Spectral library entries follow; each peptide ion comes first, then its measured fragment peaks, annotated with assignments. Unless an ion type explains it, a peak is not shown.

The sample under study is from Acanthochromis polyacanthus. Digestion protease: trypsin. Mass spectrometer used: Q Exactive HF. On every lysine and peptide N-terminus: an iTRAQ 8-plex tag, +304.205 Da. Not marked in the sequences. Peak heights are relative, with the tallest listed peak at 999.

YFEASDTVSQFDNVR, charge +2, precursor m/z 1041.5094
1614.740 314 y14
1467.672 158 y13
1449.662 41 y13-18
1338.628 243 y12
1304.625 41 b9
1267.593 175 y11
1217.602 60 b8
1180.553 89 y10
1118.536 72 b7
1065.532 405 y9
1017.481 183 b6
964.487 76 y8
902.454 40 b5
865.416 186 y7
815.422 148 b4
778.386 53 y6
744.385 317 b3
716.396 72 a3
650.325 86 y5
615.341 271 b2
587.346 153 a2
503.261 82 y4
468.274 999 b1
440.279 382 a1
388.230 814 y3
371.204 107 y3-17
274.188 80 y2
257.162 41 y2-17
216.098 57 internal SQ
175.119 477 y1
158.092 61 y1-17
136.076 75 immonium Y
112.087 48 immonium R-17
Certainty: 0.99

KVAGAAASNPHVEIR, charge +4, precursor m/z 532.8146
1022.526 40 y9
951.500 100 y8
864.453 104 y7
750.425 362 y6
689.909 46 b9^2
653.372 337 y5
553.856 114 b6^2
518.336 123 b5^2
516.313 581 y4
418.792 52 b2^2
417.246 230 y3
375.714 47 y6^2
369.258 151 b1^2
305.210 282 intact tag
288.203 659 y2
271.174 45 y2-17
200.102 98 internal AGA
175.119 549 y1
158.092 51 y1-17
110.071 999 immonium H
102.055 58 immonium E
Certainty: 0.99

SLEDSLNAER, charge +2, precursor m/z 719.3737
1046.508 90 y9
933.425 87 y8
836.423 67 b5
818.415 30 b5-18
804.379 90 y7
749.393 142 b4
689.356 336 y6
392.244 170 b1
375.197 120 y3
358.168 31 y3-17
304.161 35 y2
287.137 55 y2-17
175.119 999 y1
158.092 99 y1-17
112.087 94 immonium R-17
102.055 30 immonium E
Certainty: 0.99